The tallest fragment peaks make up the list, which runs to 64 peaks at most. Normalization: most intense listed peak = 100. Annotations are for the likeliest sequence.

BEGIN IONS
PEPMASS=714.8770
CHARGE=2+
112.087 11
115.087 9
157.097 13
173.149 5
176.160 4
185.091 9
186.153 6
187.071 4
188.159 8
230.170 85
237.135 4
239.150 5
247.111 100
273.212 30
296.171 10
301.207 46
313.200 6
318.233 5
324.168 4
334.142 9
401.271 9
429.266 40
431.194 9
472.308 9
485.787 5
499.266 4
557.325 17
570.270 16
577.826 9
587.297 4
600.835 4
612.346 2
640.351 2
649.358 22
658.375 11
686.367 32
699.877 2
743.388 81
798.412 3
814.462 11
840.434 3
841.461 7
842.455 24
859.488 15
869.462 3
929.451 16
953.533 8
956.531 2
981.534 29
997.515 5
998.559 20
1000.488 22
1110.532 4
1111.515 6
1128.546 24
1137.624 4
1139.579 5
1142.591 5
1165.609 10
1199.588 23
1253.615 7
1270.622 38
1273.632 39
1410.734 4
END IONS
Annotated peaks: 247.111 [y2] | 334.142 [y3] | 431.194 [y4] | 587.297 [y5] | 929.451 [y9] | 1000.488 [y10] | 1128.546 [y11] | 301.207 [b1] | 429.266 [b2] | 557.325 [b4] | 686.367 [b5] | 743.388 [b6] | 842.455 [b7] | 998.559 [b8] | 640.351 [b11(2+)] | 570.270 [y5-NH3] | 1110.532 [y11-H2O] | 1111.515 [y11-NH3] | 981.534 [b8-NH3] | 1165.609 [b10-NH3] | 273.212 [a1] | 401.271 [a2] | 472.308 [a3] | 658.375 [a5] | 814.462 [a7] | 157.097 [int GV] | 185.091 [int PS] | 187.071 [int GE] | 313.200 [int GVR] | 112.087 [imm R-NH3] | 230.170 [intact tag]
Potential peptides:
- [TMT6plex]-AQAGEGVRPSPM | 0.99
Modifications: a TMT 6/10/11-plex tag on the N-terminus
Chemical formula: C57[13C]4H102N17[15N]O19S
Theoretical neutral mass: 1427.7394 Da
Precursor error: +0.0 ppm
Intensity explained: 72%
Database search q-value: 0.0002
Source protein: Pyridoxal kinase (PDXK, O00764)
Residues the ladder does not order: none

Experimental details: Taxonomy: Homo sapiens. Sample conditions: material: lysate mix of HEK293, K-562, HepG2 cells and placenta; method: kinobeads pull-down, TMT labelled. Proteins were proteolysed with trypsin.